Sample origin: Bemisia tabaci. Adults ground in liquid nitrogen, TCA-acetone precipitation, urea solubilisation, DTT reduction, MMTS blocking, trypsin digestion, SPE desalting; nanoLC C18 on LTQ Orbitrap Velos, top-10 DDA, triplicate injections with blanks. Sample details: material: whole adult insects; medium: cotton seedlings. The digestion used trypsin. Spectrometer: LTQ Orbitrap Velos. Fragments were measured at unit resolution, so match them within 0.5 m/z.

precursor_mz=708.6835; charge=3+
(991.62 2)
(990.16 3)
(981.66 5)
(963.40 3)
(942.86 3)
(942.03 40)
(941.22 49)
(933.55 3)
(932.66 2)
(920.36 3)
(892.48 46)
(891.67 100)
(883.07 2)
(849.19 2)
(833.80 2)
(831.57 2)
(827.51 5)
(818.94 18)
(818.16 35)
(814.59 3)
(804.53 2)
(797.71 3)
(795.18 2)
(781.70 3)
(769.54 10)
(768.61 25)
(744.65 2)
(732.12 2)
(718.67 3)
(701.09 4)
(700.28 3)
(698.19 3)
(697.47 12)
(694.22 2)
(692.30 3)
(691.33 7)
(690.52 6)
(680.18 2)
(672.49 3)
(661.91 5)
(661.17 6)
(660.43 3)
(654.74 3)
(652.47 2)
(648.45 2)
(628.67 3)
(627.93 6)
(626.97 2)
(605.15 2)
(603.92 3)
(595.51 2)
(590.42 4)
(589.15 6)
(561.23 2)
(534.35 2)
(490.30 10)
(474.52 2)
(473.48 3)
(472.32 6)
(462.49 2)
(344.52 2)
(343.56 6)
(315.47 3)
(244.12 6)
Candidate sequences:
  SGVVFVTINVEDC(mmts)KDPDIK (secure, 99%)
Mods: methylthio (MMTS) blocking on C13
Calculated monoisotopic mass: 2123.0279 Da
Intensity explained: 48%
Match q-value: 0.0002
Protein: CS domain-containing protein (BEMITA_LOCUS7502, A0A9P0AC39)
Organism: Bemisia tabaci
Neutral mass: 2123.029 Da
Order not shown by the fragments: S1-V3, I8-K19
Interpreted peaks: {"b(3)": 244.12, "b(5)": 490.30, "b(7)-18": 672.49, "b(7)": 690.52, "y(6)-18": 697.47, "y(13)^2+": 768.61, "y(14)^2+": 818.16, "y(15)^2+": 891.67, "y(16)^2+": 941.22}